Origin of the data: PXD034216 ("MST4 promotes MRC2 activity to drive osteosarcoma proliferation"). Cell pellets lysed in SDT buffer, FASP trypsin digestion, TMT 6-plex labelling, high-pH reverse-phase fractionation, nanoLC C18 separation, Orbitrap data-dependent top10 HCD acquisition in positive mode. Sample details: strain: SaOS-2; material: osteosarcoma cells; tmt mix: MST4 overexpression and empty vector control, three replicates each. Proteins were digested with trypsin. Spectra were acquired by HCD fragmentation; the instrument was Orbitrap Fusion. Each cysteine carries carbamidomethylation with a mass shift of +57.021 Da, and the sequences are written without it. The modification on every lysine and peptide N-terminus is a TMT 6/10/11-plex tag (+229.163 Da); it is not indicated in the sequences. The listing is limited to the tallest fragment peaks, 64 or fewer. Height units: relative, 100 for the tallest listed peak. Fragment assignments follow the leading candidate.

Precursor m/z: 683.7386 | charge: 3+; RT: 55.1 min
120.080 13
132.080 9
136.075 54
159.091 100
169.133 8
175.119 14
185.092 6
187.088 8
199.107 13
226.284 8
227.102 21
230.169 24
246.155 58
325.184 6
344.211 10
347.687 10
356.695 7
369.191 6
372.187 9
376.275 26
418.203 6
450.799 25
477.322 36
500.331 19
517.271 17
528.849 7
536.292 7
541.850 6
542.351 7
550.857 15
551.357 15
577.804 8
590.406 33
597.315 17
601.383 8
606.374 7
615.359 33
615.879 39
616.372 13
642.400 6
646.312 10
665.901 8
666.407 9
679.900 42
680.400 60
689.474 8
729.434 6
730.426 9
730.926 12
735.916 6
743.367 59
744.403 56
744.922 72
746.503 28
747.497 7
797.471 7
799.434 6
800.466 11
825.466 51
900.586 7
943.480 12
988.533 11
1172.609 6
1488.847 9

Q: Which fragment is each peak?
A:
y1 +K: 376.275
y2 +T: 477.322
y3 +I: 590.406
y4 +V: 689.474
y5 +G: 746.503
b1 +N: 344.211
b6: 825.466
b7 +Y: 988.533
b4-H2O: 597.315
b9-H2O: 1172.609
a6: 797.471
imm. Y: 136.075
intact tag: 230.169

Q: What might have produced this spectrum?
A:
1. NPSSPLYTTLGVITK | 0.99

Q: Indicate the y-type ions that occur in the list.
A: y1, y2, y3, y4 and y5.

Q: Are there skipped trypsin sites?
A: None.